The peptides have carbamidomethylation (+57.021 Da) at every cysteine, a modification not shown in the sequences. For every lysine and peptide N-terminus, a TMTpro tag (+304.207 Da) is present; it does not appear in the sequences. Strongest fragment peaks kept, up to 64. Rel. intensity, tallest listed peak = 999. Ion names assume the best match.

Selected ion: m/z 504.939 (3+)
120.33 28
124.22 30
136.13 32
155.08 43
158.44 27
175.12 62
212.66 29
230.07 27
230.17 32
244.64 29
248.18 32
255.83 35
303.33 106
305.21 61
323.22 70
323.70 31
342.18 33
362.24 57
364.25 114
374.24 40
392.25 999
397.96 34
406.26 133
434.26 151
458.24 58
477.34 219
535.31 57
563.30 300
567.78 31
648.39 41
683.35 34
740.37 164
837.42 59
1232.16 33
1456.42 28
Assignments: {"175.12": "y1", "458.24": "y4", "683.35": "y6", "342.18": "y6²⁺", "740.37": "y7", "837.42": "y8", "434.26": "b1", "563.30": "b2", "406.26": "a1", "535.31": "a2", "648.39": "a3", "305.21": "tag ion"}
Call: EELPGPQGPER (99%)
Modified residues: only the fixed ones
Formula: C59[13C]7H106N16[15N]2O22
Backbone bonds with an ion: 7 of 10
Precursor neutral mass: 1511.795 Da
Order not fixed by the main ion series: P6-Q7, G8-E10

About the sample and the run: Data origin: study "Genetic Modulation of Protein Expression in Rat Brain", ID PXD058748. Species of origin: Rattus norvegicus. Recorded for this sample: material: whole brain. Proteins were subjected to digestion with trypsin. Setup: Orbitrap Fusion, HCD.